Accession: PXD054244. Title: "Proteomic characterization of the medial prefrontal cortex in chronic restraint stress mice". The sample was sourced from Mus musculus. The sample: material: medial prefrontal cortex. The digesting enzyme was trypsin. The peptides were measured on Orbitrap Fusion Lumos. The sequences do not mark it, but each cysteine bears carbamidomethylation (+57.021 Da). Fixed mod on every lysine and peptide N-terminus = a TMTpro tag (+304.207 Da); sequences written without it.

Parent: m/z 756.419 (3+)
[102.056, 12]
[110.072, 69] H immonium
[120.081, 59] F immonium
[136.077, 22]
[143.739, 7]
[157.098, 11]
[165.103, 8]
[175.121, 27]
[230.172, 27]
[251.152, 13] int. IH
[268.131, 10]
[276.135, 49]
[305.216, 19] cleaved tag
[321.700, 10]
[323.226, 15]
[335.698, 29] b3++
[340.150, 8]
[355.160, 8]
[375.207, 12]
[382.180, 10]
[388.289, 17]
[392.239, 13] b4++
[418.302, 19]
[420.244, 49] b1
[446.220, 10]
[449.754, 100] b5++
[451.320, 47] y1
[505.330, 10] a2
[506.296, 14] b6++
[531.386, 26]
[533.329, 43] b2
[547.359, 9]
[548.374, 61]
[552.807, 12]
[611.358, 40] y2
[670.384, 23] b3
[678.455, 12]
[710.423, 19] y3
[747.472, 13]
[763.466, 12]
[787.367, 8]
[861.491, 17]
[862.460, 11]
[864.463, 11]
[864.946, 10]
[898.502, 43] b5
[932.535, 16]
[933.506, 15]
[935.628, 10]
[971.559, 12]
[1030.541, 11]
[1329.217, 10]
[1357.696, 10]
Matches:
1. DIHLDLPSTNFVCK (prob. 0.99)
Mods: only the fixed ones
Molecular formula: C89[13C]14H165N21[15N]4O29S
Calculated monoisotopic mass: 2266.2277 Da
Matched intensity: 51%
Taxon: Mus musculus
Measured neutral mass: 2266.235 Da
Residues the ladder does not order: P7-F11